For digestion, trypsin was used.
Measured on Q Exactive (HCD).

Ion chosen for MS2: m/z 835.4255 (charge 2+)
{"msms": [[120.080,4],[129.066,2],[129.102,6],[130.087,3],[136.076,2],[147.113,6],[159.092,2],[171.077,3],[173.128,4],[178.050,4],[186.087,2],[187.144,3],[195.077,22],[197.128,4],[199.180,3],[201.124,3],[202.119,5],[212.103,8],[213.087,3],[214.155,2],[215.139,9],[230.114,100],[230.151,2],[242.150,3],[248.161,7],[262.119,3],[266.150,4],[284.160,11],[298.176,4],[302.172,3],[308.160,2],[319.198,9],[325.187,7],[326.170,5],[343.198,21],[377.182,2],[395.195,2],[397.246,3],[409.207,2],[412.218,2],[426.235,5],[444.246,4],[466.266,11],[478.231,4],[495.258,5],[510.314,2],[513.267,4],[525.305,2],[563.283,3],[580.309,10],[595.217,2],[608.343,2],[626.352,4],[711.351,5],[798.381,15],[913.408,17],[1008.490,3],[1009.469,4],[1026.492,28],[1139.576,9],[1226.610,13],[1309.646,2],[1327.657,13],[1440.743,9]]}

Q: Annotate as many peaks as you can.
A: 147.113 -> y1, 248.161 -> y2, 319.198 -> y3, 466.266 -> y4, 580.309 -> y5, 711.351 -> y6, 798.381 -> y7, 913.408 -> y8, 1026.492 -> y9, 1139.576 -> y10, 1226.610 -> y11, 1327.657 -> y12, 1440.743 -> y13, 230.114 -> b2, 343.198 -> b3, 444.246 -> b4, 129.102 -> y1-H2O, 130.087 -> y1-NH3, 230.151 -> y2-H2O, 302.172 -> y3-NH3, 563.283 -> y5-NH3, 1008.490 -> y9-H2O, 1009.469 -> y9-NH3, 1309.646 -> y12-H2O, 212.103 -> b2-H2O, 213.087 -> b2-NH3, 325.187 -> b3-H2O, 326.170 -> b3-NH3, 426.235 -> b4-H2O, 513.267 -> b5-H2O, 626.352 -> b6-H2O, 202.119 -> a2, 173.128 -> internal-SI-CO, 187.144 -> internal-LT-CO, 197.128 -> internal-LT-H2O, 201.124 -> internal-SI, 214.155 -> internal-QL-CO, 215.139 -> internal-LT, 242.150 -> internal-QL, 262.119 -> internal-NF, 120.080 -> immonium F

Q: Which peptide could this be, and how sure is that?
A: TQLTSILDSMNFATK
Posterior probability: 99%
Also possible: n/a